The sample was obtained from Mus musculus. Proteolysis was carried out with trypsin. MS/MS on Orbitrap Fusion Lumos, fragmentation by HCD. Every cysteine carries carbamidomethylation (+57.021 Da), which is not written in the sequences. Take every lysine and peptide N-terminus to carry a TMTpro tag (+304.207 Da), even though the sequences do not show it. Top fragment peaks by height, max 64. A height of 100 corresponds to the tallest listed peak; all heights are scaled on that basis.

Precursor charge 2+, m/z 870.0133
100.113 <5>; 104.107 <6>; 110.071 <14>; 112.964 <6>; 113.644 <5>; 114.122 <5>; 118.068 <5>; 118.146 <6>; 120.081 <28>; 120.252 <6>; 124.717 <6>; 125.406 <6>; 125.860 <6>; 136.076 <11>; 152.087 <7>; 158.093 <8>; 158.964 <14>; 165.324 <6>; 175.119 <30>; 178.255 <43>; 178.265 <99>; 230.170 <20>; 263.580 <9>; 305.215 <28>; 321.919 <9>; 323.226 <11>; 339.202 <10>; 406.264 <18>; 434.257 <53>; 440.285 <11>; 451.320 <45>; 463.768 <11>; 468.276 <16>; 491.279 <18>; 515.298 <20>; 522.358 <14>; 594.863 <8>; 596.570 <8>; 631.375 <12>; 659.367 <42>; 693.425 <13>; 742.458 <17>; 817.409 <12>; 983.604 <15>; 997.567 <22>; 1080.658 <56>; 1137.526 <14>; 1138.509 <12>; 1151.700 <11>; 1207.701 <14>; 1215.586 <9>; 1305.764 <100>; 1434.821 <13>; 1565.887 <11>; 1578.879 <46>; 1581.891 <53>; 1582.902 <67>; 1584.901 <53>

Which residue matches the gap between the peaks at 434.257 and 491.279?
The step is 57.022; glycine (G) has residue mass 57.021 and matches it.

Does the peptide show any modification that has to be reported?
Negative.

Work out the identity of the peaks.
120.08 imm(F), 158.09 y1-17, 175.12 y1, 305.22 whole tag, 339.20 internal-APLG, 406.26 a1, 434.26 b1, 491.28 b2, 515.30 y4-17, 631.38 a4, 659.37 b4, 742.46 y6, 983.60 y9, 997.57 b8, 1080.66 y10, 1151.70 y11, 1207.70 b10, 1305.76 y13

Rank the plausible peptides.
EGPAPLGAPLPIFR
Estimated probability: 0.99